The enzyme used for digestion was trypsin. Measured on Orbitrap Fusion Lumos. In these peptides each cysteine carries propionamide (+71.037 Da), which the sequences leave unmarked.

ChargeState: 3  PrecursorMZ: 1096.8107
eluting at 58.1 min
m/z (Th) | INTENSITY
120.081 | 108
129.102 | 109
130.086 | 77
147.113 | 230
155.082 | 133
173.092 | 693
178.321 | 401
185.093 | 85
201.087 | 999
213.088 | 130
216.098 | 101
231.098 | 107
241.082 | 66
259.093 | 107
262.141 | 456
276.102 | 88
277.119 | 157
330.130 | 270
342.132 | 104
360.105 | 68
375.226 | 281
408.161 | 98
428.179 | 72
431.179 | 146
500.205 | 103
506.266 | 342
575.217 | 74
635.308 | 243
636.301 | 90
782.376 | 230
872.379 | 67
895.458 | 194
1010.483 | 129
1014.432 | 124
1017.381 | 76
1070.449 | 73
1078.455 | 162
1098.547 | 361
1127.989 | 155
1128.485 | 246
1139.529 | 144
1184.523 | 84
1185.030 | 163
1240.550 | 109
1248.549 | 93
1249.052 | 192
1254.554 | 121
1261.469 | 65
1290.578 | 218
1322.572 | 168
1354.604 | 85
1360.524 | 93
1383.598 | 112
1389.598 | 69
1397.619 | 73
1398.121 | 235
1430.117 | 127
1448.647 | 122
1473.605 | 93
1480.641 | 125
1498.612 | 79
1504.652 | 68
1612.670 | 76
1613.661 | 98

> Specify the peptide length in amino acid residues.
Length: 27 residues.

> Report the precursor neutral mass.
From (m/z − 1.00728) × 3 we get 3287.410 Da.

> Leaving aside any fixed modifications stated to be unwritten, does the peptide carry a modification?
Yes, report oxidation on M7.

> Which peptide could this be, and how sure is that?
AEETSQM[Oxidation]QLVEREENDEDEDLFEMIDK, 0.99

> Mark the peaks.
| m/z | ion |
|---|---|
| 120.08 | immonium F |
| 129.10 | y1-18 |
| 130.09 | y1-17 |
| 147.11 | y1 |
| 173.09 | a2 |
| 201.09 | b2 |
| 213.09 | ET-18 internal |
| 216.10 | SQ internal |
| 231.10 | ET internal |
| 241.08 | EE-18 internal |
| 259.09 | EE internal |
| 262.14 | y2 |
| 276.10 | QM[Oxidation] internal |
| 277.12 | FE internal |
| 330.13 | b3 |
| 360.11 | DED internal |
| 375.23 | y3 |
| 408.16 | FEM internal |
| 431.18 | b4 |
| 500.21 | b5-18 |
| 506.27 | y4 |
| 635.31 | y5 |
| 782.38 | y6 |
| 895.46 | y7 |
| 1010.48 | y8 |
| 1078.46 | y17(2+) |
| 1127.99 | y18(2+) |
| 1128.49 | y18(2+) isotope |
| 1139.53 | y9 |
| 1184.52 | y19(2+) |
| 1185.03 | y19(2+) isotope |
| 1248.55 | y20(2+) |
| 1249.05 | y20(2+) isotope |
| 1254.55 | y10 |
| 1383.60 | y11 |
| 1498.61 | y12 |
| 1612.67 | y13 |
| 1613.66 | y13 isotope |

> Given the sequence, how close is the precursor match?
That is an error of +4.0 ppm, since the calculated m/z is 1096.8063.

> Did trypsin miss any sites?
1; cleavage was missed after R12.

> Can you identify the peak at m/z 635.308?
Ion: y5. m/z: 635.308. Corresponds to the last 5 residues (EMIDK), charge 1+.